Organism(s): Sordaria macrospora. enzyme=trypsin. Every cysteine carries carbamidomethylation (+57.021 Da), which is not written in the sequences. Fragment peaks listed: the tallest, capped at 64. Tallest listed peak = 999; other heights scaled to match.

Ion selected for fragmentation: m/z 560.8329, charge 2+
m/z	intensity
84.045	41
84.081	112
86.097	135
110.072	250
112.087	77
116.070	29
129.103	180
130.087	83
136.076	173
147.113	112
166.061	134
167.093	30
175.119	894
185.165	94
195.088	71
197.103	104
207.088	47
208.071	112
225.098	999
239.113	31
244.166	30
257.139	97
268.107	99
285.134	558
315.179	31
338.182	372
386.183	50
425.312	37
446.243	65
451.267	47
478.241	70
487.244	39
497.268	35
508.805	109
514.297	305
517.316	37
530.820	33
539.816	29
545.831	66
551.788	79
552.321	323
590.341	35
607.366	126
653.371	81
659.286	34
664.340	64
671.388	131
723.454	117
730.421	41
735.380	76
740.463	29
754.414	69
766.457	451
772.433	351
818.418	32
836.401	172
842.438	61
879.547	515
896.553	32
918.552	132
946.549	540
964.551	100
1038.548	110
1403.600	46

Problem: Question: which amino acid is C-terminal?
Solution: That is arginine (R).

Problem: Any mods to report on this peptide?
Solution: Modifications to report: none.

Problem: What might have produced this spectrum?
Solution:
* SHILRPLER (prob. 99%)

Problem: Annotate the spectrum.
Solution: 175.119 -> y1+, 514.297 -> y4+, 517.316 -> y8++, 225.098 -> b2+, 338.182 -> b3+, 451.267 -> b4+, 607.366 -> b5+, 946.549 -> b8+, 497.268 -> y4-NH3+, 653.371 -> y5-NH3+, 766.457 -> y6-NH3+, 879.547 -> y7-NH3+, 508.805 -> y8-NH3++, 207.088 -> b2-H2O+, 590.341 -> b5-NH3+, 197.103 -> a2+, 918.552 -> a8+, 552.321 -> precursor-NH3++, 84.045 -> immonium E-H2O, 86.097 -> immonium L/I, 110.072 -> immonium H, 112.087 -> immonium R-NH3

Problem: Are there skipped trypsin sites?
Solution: None.

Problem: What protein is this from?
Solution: Protein HIR (SMACR_07126, A0A8S8ZRG7), residues 636 to 644.